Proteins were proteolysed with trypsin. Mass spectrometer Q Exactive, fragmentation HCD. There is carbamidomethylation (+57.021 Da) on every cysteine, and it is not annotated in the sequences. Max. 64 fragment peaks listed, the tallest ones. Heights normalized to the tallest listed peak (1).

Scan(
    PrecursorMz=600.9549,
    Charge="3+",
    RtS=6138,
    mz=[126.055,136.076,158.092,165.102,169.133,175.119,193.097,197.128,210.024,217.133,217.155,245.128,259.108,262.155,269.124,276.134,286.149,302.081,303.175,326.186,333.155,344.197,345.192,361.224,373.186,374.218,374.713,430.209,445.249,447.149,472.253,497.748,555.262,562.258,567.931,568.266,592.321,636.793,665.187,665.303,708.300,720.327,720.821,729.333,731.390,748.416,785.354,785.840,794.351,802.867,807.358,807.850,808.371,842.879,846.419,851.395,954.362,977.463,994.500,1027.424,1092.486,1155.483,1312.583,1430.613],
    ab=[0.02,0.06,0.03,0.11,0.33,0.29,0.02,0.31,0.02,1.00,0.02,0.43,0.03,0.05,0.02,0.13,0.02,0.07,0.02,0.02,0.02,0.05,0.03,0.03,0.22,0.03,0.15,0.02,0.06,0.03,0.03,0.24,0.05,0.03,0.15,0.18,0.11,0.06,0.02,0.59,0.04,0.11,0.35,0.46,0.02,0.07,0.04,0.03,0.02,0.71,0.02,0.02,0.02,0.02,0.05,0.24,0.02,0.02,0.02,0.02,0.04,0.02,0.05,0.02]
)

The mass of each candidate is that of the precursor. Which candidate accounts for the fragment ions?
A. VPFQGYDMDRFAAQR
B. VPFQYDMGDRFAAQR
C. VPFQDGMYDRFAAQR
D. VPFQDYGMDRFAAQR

Option A.

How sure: high
Identified fragments: 136.076: immonium Y, 158.092: y1-NH3, 169.133: a2, 175.119: y1, 197.128: b2, 217.133: PF-CO internal, 245.128: PF internal, 276.134: FQ internal, 286.149: y2-NH3, 303.175: y2, 326.186: b3-H2O, 333.155: FQG internal, 344.197: b3, 373.186: PFQ internal, 374.218: y3, 374.713: y6++, 430.209: PFQG internal, 445.249: y4, 472.253: b4, 497.748: y8++, 555.262: y9++, 567.931: y14+++, 568.266: y14+++ 13C, 592.321: y5, 636.793: y10++, 665.303: y11++, 708.300: PFQGYD internal, 720.327: y12-H2O++, 720.821: y12-NH3++, 729.333: y12++, 731.390: y6-NH3, 748.416: y6, 794.351: y13-NH3++, 802.867: y13++, 807.358: b7, 842.879: y14-NH3++, 846.419: y7-NH3, 851.395: y14++, 977.463: y8-NH3, 994.500: y8, 1092.486: y9-NH3, 1312.583: y11-NH3